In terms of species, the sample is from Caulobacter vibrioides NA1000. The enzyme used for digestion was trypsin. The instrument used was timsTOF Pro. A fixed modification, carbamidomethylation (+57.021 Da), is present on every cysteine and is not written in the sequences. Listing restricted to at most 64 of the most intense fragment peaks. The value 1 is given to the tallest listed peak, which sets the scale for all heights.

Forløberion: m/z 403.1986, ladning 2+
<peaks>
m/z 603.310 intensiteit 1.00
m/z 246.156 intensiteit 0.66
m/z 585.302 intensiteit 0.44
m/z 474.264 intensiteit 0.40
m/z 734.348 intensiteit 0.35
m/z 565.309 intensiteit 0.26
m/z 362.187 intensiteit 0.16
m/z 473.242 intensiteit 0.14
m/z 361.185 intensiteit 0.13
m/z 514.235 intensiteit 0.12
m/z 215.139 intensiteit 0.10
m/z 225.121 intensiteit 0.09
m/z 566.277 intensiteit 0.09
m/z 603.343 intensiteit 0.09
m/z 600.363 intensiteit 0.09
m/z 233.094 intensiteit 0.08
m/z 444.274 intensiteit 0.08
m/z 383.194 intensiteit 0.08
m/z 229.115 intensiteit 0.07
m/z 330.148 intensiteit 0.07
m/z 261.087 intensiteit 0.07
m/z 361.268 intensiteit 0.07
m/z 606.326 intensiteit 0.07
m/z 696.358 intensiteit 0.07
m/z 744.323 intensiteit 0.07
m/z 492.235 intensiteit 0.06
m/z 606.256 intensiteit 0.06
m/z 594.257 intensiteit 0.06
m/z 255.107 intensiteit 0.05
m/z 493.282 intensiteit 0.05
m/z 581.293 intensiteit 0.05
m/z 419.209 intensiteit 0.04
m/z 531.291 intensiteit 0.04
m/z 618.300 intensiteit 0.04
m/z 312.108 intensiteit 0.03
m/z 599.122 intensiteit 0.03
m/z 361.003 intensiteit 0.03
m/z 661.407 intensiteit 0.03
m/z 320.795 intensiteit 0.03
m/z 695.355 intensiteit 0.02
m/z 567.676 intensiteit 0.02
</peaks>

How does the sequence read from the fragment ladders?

The precursor, m/z 403.1986 with charge state 2+, has neutral mass 804.383 Da.

y ions, from the C-terminus, starting at water plus a proton (19.018):
y2 246.156: +227.138 = a gap, perhaps A + R, or L/I + N, or Q + V
y3 361.185: +115.029 = D
y4 474.264: +113.079 = L/I
y5 603.310: +129.046 = E
y6 734.348: +131.038 = M
Subtracting the last y ion from MH+: 71.04 = A

Putting the steps together: AMELD[gap 227.138]. This is not a full sequence. Read L as L or I.

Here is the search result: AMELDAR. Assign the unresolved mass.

227.138 = AR (calculated 227.138)
Whole peptide: calculated 804.380 Da, measured 804.383.

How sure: very high, 99%
Peak annotations:
mz,ion
229.115,int LD
233.094,int ME-CO
246.156,y2
261.087,int ME
361.185,y3
474.264,y4
585.302,y5-H2O
603.310,y5
734.348,y6